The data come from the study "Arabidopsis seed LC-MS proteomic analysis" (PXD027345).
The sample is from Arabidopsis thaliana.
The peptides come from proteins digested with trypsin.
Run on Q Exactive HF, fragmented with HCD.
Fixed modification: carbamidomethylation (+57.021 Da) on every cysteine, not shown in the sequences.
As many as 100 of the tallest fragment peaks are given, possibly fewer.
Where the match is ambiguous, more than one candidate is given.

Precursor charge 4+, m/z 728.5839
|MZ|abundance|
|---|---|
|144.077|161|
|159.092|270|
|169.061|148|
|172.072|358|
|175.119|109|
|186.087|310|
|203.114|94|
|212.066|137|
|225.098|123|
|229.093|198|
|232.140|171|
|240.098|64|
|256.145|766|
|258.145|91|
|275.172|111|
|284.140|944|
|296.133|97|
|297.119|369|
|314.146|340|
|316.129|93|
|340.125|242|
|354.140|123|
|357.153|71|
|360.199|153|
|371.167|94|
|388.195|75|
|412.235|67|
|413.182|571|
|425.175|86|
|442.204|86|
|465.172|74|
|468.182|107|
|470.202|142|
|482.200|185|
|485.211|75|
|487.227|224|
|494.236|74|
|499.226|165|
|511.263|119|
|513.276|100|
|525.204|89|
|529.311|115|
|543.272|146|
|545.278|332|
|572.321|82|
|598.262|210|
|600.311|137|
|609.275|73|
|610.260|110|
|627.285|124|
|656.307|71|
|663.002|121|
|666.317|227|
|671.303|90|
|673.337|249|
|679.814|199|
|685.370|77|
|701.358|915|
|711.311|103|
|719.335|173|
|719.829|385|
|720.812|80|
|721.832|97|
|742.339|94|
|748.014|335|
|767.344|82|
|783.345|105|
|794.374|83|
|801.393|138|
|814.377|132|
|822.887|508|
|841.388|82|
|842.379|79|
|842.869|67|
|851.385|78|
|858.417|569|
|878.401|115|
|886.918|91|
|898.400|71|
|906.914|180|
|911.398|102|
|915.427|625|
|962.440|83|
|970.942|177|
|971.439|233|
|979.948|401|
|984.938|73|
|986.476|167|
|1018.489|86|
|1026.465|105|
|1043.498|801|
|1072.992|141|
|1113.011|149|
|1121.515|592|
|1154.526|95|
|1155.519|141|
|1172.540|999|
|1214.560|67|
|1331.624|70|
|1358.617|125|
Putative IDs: unknown
Measured neutral mass: 2910.306 Da